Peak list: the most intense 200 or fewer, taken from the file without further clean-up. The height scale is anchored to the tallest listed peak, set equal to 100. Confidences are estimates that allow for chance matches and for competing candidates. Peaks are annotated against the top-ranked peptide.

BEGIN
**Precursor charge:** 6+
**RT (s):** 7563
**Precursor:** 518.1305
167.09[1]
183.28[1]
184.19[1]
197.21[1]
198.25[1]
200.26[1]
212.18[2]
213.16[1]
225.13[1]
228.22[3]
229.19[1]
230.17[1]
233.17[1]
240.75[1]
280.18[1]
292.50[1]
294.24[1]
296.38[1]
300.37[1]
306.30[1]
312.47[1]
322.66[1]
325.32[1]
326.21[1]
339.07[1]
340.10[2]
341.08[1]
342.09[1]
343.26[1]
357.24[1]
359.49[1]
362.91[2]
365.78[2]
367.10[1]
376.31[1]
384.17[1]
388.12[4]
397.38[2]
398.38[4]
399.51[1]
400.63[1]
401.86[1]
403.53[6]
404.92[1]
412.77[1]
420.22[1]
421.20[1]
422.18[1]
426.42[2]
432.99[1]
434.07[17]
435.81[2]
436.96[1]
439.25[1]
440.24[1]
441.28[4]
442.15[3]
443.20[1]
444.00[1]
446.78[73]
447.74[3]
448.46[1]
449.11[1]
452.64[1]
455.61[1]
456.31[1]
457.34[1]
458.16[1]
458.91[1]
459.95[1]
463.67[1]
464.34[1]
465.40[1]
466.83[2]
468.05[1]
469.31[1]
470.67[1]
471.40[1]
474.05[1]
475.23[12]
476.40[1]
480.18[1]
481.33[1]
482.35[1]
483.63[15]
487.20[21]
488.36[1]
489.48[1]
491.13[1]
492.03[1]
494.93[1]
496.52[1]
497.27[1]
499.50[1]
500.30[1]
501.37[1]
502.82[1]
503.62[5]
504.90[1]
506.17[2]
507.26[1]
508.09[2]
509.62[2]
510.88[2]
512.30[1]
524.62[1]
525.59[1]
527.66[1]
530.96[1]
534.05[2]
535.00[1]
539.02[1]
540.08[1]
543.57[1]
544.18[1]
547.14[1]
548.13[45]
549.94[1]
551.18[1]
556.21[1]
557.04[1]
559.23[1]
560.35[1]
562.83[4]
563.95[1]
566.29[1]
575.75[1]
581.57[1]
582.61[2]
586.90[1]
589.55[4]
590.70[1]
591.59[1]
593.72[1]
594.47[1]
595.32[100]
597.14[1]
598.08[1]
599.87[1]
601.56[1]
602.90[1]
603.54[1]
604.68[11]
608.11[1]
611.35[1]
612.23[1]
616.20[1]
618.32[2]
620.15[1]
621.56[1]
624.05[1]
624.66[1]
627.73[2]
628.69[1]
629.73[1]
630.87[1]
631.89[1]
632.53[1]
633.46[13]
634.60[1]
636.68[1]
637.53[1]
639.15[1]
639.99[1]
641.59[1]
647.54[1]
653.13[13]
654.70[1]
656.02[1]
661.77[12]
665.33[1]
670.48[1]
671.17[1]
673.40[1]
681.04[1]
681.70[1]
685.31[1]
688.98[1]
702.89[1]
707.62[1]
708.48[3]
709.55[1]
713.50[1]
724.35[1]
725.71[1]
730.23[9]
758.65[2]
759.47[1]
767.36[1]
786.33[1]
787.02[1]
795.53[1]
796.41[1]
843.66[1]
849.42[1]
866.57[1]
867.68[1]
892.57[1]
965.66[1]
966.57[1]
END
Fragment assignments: 730.23 -> y11++, 562.83 -> y13+++ +NI, 595.32 -> y14+++ +P, 633.46 -> y15+++ +N, 398.38 -> b5++, 434.07 -> b6++ +A, 483.63 -> b7++ +V, 604.68 -> b9++ +EL, 661.77 -> b10++ +N, 548.13 -> y3 or b8++
Candidate: [TMT6plex]-HLMLAAVELNPNIPVVLHLDHGDK[TMT6plex] (95%)
Modifications: a TMT 6/10/11-plex tag on the N-terminus and a TMT 6/10/11-plex tag on K24 | Formula: C135[13C]8H233N35[15N]2O37S | Calculated monoisotopic mass: 3102.7418 Da | Matched intensity: 47% | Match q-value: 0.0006 | Protein: fructose-bisphosphate aldolase (FBA, A0SNW9) | Protein's organism: Paratrimastix pyriformis | Neutral mass: 3102.739 Da | Order taken from the database: H1-A5, E8-L9, N12-I13, P14-K24

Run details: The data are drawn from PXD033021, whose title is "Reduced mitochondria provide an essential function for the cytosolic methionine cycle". Sample species: Paratrimastix pyriformis. Experimental condition: material: cells; tmt channels: differential centrifugation subcellular fractions (LOPIT). Cleavage enzyme: trypsin. Fragment spectra were generated by CID and measured on Orbitrap Fusion. Fragments were measured at unit resolution, so match them within 0.5 m/z.